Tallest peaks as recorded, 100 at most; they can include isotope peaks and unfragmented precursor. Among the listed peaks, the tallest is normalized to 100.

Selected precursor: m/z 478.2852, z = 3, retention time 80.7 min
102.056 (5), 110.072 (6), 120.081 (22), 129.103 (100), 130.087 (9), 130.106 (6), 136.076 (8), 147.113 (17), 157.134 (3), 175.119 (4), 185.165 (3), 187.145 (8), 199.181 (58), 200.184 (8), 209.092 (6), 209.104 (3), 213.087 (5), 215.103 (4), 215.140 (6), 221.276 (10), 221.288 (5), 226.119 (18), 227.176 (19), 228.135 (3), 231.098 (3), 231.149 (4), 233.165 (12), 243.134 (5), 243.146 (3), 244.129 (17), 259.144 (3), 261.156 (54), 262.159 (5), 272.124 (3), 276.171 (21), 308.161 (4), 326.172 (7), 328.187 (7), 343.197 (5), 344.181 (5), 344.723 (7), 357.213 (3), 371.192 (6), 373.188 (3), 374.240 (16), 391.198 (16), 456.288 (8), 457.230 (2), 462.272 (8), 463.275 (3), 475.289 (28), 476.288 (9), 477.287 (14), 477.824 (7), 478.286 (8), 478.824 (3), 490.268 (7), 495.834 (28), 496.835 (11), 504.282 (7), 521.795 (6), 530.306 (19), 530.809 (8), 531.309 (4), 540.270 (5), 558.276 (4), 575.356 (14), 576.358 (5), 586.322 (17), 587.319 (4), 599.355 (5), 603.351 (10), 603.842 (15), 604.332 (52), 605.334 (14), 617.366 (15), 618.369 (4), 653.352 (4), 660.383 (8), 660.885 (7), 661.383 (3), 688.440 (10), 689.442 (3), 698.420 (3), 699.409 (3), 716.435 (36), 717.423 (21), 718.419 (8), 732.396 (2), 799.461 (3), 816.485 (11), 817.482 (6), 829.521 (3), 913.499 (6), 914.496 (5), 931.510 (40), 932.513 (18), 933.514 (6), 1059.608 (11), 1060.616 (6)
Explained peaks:
imm. E	102.056
imm. F	120.081
y1-H2O	129.103
y1-NH3	130.087
y1-H2O 13C	130.106
y1	147.113
int. TI-CO	187.145
a2	199.181
a2 13C	200.184
int. ET-H2O	213.087
int. DV	215.103
int. TI	215.140
b2	227.176
int. IN	228.135
int. ET	231.098
int. IE	243.134
y2-H2O	243.146
y2-NH3	244.129
y2	261.156
y2 13C	262.159
int. FK	276.171
int. IET-H2O	326.172
int. DVI	328.187
int. KDV	343.197
int. IET	344.181
y3-NH3	357.213
b3	374.240
int. FKD	391.198
int. DVIE	457.230
y4	475.289
y4 13C	476.288
prec 3+	478.286
int. FKDV	490.268
int. LFKD	504.282
b9-NH3 2+	521.795
b9 2+	530.306
b9 2+ 13C	530.809
b9 2+ 13C2	531.309
y5-H2O	586.322
b5-H2O	599.355
y10 2+	603.842
y5	604.332
y5 13C	605.334
b5	617.366
b5 13C	618.369
y11 2+	660.383
y11 2+ 13C	660.885
y11 2+ 13C2	661.383
a6	688.440
a6 13C	689.442
b6-H2O	698.420
b6-NH3	699.409
b6	716.435
y7-NH3	799.461
y7	816.485
y7 13C	817.482
b7	829.521
y8-H2O	913.499
y8-H2O 13C	914.496
y8	931.510
y8 13C	932.513
y8 13C2	933.514
b9	1059.608
b9 13C	1060.616
Leading candidate: ILFKDVIETINK
Confidence: 0.99
PTMs: none
Monoisotopic mass: 1431.8337 Da
Precursor error: +0.0 ppm
Matched intensity: 76%
Protein match: 1-phosphatidylinositol 4,5-bisphosphate phosphodiesterase eta-2 (PLCH2, O75038)
Organism: Homo sapiens
Precursor neutral mass: 1431.834 Da
Order taken from the database: none

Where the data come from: Derived from Homo sapiens. Conditions of this sample: material: bladder tissue; method: LC-MS/MS, Q Exactive HF. Proteins were subjected to digestion with trypsin. Precursor fragmentation: HCD.